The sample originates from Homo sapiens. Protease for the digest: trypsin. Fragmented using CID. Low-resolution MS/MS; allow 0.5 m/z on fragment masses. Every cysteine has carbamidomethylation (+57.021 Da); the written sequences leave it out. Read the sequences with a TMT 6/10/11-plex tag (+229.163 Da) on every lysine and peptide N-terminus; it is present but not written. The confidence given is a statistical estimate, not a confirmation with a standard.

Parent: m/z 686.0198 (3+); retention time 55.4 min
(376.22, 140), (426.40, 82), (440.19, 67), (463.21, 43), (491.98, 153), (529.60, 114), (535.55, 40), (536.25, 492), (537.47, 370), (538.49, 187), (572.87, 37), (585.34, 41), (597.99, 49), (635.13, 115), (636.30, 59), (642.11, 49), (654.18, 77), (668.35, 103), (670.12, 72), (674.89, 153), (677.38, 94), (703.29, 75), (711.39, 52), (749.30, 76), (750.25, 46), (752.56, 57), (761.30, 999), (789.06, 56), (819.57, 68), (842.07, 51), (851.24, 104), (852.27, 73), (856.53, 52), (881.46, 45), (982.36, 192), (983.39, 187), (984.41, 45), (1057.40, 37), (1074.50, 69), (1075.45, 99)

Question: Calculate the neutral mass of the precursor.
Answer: 2055.038 Da, found by subtracting 1.00728 from the m/z and multiplying the difference by 3.

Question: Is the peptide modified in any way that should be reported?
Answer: The answer is no.

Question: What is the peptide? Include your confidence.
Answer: MYVNNMPDLNVCK (confident)

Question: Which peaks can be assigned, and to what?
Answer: 376.22: y1; 426.40: b5^2; 491.98: b6^2; 536.25: y2; 635.13: y3; 636.30: y3+i; 654.18: b9^2; 711.39: b10^2; 749.30: y4; 750.25: y4+i; 761.30: b11^2; 851.24: b5; 852.27: b5+i; 982.36: b6; 1074.50: y7

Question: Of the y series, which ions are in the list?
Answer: y1, y2, y3, y4 and y7.

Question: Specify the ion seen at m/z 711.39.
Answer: m/z 711.39 corresponds to b10^2, i.e. the first 10 residues (MYVNNMPDLN), charge 2+.

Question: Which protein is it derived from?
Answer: BMP-2-inducible protein kinase (BMP2K, Q9NSY1), residues 81 to 93.